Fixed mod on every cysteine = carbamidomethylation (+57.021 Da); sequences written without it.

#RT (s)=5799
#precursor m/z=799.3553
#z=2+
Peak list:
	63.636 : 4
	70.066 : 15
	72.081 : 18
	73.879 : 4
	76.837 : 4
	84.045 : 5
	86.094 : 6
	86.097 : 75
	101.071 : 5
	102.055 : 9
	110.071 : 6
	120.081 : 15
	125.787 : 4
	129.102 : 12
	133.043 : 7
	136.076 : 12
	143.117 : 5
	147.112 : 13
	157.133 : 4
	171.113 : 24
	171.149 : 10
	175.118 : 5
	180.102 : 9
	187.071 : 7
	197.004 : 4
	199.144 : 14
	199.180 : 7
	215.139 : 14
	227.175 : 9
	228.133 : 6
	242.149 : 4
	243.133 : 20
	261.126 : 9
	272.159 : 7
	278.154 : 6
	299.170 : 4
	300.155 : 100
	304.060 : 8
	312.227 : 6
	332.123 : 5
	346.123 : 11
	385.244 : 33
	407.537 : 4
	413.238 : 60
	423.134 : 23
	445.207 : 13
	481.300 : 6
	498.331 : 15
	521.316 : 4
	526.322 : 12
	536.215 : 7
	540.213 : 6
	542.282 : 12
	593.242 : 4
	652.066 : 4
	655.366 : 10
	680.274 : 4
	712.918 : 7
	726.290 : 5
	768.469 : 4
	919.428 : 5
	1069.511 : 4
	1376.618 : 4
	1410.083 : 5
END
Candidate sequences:
#1 LGEIIEGCWDM(+15.99)MK - 0.95
Modifications: oxidation on M11
Elemental formula: C68H108N16O22S3
Theoretical neutral mass: 1596.6986 Da
Matched intensity: 62%
Cleavages seen: 9 of 12
From protein: Fatty acid synthase subunit beta, fungi type (CNAG_02099, J9VVH4)
Species: Cryptococcus neoformans
Precursor neutral mass: 1596.696 Da
Order not fixed by the main ion series: L1-G2, G7-C8, D10-M11
Peak labels:
y1	147.112
y2	278.154
y4	540.213
y5	726.290
y9++	593.242
b2	171.113
b3	300.155
b4	413.238
b5	526.322
b6	655.366
y1-H2O	129.102
y2-NH3	261.126
a2	143.117
a3	272.159
a4	385.244
a5	498.331
internal GE	187.071
internal II-CO	199.180
internal EI-CO	215.139
internal II	227.175
internal EI	243.133
immonium E-H2O	84.045
immonium L/I	86.097
immonium E	102.055
immonium C(cam)	133.043

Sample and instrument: The biological material was derived from Cryptococcus neoformans VNI. The study asks how combined iron and copper exposure changes the cytoplasmic proteome of two clinical isolates of Cryptococcus neoformans var. grubii VNI with high and low pathogenicity. Each isolate was grown in minimal medium with or without 50 µM iron plus 500 µM copper, in four biological replicates, and the conditions were compared by label-free quantitative proteomics. The sample: strain: clinical isolate 2807 (VNI); material: cytoplasmic protein extract of yeast cells; medium: minimal medium. Enzyme: trypsin. The mass spectrometer was Q Exactive HF.